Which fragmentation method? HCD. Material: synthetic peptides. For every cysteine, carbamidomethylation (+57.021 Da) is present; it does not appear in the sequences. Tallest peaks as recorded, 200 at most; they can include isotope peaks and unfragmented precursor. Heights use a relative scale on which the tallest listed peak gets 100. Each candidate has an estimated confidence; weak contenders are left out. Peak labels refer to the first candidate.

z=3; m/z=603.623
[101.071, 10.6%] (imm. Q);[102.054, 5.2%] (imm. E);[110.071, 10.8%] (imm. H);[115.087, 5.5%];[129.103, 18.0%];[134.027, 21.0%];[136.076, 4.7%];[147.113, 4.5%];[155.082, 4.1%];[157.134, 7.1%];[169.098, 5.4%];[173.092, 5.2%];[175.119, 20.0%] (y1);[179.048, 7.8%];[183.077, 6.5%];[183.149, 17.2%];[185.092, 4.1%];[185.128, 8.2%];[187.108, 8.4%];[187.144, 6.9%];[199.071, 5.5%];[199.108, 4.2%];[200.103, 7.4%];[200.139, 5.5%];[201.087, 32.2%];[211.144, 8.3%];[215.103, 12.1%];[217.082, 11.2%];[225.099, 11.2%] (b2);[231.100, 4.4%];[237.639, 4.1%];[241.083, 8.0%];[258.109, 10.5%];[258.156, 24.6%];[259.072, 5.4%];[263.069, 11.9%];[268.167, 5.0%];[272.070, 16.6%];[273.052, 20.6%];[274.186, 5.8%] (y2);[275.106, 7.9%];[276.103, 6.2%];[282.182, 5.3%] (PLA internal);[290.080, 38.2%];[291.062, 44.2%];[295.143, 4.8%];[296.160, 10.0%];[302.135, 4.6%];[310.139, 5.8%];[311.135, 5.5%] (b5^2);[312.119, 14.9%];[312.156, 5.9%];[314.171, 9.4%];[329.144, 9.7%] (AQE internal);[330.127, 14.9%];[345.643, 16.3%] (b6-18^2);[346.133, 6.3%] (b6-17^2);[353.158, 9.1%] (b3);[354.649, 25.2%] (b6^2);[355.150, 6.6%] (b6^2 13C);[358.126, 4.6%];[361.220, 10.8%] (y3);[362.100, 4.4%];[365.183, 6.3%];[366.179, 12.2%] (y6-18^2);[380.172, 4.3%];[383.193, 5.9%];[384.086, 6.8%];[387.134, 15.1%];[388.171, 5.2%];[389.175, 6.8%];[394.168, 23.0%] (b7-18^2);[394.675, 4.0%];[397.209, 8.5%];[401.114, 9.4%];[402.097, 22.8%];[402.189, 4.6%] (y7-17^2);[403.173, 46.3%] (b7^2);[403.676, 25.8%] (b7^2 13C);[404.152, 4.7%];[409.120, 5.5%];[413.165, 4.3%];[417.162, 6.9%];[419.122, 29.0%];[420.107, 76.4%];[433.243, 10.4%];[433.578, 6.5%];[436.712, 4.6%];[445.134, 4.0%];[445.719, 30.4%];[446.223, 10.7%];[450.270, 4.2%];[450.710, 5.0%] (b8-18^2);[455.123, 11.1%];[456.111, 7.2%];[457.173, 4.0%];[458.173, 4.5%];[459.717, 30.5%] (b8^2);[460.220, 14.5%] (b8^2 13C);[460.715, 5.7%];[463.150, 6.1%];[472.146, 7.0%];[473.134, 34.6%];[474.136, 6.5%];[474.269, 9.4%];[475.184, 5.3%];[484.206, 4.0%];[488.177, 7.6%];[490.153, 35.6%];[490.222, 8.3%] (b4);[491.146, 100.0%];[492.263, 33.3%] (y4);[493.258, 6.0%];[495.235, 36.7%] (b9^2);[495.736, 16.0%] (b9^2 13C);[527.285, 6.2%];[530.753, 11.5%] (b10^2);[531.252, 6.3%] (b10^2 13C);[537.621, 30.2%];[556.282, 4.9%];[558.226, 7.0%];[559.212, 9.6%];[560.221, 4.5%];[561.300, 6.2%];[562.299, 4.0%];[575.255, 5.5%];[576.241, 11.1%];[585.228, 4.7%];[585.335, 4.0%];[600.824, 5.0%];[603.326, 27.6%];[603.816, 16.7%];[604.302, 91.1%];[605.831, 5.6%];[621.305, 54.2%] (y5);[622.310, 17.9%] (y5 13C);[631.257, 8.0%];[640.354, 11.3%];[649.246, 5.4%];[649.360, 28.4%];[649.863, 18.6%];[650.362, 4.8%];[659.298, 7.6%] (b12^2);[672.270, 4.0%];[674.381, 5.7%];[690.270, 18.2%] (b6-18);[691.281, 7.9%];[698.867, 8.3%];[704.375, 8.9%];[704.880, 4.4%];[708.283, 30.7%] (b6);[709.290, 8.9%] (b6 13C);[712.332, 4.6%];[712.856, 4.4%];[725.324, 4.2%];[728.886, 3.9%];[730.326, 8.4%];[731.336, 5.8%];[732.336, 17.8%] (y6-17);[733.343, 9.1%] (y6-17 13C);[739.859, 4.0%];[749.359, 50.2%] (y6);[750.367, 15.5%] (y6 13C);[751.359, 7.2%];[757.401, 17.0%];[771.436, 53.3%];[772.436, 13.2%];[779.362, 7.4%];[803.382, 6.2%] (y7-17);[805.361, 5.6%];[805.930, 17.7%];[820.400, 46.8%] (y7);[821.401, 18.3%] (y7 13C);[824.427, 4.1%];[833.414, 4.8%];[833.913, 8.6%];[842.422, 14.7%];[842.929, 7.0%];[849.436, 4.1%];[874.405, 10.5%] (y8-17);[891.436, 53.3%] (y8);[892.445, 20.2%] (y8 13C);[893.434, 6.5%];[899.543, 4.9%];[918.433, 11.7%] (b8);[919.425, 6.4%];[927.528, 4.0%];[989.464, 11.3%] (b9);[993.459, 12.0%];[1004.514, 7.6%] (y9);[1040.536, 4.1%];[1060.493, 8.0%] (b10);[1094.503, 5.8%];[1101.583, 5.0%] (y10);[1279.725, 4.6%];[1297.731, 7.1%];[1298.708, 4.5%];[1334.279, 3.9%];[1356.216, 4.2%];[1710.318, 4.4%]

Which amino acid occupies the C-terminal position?
R, arginine.

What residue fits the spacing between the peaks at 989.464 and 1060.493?
Gap: 71.029 | Match: alanine (A) | Residue mass: 71.037

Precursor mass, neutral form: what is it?
It comes to 1807.847 Da, via (m/z − 1.00728) × 3.

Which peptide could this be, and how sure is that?
SHQHMSPLAAQEMSVR
ID confidence: very strong, 99%